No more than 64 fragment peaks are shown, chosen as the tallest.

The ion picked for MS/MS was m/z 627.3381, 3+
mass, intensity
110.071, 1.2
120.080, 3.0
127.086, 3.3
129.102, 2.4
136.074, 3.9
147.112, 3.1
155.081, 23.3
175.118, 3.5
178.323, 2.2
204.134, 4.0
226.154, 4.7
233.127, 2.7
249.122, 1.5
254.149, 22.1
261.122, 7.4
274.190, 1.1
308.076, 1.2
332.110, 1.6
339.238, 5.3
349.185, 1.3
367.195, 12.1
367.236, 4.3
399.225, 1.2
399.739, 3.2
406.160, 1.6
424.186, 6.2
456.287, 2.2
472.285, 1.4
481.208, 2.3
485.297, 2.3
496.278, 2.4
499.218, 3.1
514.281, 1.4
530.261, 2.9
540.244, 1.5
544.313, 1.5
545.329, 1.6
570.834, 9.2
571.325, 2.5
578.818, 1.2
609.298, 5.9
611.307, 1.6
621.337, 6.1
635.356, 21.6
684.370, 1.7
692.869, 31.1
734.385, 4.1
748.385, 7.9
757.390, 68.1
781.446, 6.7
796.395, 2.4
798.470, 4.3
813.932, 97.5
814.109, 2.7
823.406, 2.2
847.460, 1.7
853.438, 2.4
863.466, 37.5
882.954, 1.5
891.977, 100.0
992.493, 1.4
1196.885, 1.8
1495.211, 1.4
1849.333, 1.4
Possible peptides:
  PGVLEDETQLPAWLRR 0.99
Modified residues: none
Chemical formula: C84H134N24O25
Theoretical neutral mass: 1878.9952 Da
Precursor mass error: -1.4 ppm
Cleavages seen: 10 of 15
Precursor neutral mass: 1878.992 Da
Stretches of unproven order: T8-Q9, P11-R15
Matched peaks:
127.09: a2
155.08: b2
175.12: y1
226.15: a3
254.15: b3
339.24: a4
367.24: b4
399.23: int GVLE
399.74: y6^2+
456.29: y7^2+
496.28: b5
570.83: y9^2+
611.31: b6
621.34: prec-H2O^3+
635.36: y10^2+
692.87: y11^2+
748.39: y12-H2O^2+
757.39: y12^2+
781.45: y6-NH3
798.47: y6
813.93: y13^2+
853.44: b15^2+
863.47: y14^2+
891.98: y15^2+

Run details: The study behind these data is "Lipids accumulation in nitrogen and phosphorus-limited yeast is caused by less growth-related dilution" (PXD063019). Species in the dataset: Yarrowia lipolytica and Rhodotorula toruloides. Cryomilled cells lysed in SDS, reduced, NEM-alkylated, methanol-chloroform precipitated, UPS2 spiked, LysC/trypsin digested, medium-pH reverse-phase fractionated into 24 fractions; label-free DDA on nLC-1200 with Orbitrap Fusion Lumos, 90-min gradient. Experimental condition: strain: IFO0880; material: cells; method: label-free data-dependent acquisition, Orbitrap Fusion Lumos. Proteins were digested with trypsin. Fragmentation method: HCD.